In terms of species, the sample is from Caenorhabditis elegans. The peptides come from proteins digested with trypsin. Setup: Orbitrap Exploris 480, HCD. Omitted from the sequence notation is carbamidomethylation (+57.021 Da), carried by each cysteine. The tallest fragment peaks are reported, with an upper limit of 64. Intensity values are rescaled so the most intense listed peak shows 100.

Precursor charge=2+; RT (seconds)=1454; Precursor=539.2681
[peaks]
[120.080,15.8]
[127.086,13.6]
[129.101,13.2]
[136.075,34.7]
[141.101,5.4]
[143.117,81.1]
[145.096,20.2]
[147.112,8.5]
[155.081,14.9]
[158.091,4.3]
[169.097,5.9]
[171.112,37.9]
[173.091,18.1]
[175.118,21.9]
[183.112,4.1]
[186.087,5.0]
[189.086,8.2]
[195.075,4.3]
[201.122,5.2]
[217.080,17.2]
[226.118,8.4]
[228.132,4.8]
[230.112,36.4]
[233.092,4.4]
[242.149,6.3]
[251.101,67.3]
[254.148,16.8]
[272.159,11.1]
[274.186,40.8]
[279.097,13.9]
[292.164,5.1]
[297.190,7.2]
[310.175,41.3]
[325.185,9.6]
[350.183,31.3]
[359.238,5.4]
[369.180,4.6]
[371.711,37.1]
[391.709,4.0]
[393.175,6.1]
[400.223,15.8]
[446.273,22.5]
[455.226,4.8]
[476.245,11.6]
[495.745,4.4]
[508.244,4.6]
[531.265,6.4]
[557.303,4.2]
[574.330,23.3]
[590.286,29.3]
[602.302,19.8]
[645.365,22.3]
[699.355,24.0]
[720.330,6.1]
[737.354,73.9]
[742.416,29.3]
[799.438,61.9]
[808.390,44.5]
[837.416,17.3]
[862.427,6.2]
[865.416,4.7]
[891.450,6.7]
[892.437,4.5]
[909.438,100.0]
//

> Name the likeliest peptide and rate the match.
DYGPAQSALR, confident, 99%

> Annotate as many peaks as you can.
136.075 -> imm(Y), 158.091 -> y1-17, 175.118 -> y1, 226.118 -> int. GPA, 251.101 -> a2, 254.148 -> int. SAL-18, 272.159 -> int. SAL, 279.097 -> b2, 359.238 -> y3, 371.711 -> y7^2, 391.709 -> y8-17^2, 400.223 -> y8^2, 446.273 -> y4, 455.226 -> int. PAQSA, 557.303 -> y5-17, 574.330 -> y5, 645.365 -> y6, 742.416 -> y7, 799.438 -> y8

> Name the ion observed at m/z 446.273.
The ion at m/z 446.273 is y4, corresponding to the last 4 residues (SALR), charge 1+.

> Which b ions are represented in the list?
b2.

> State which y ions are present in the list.
y1, y3, y4, y5, y6, y7 and y8.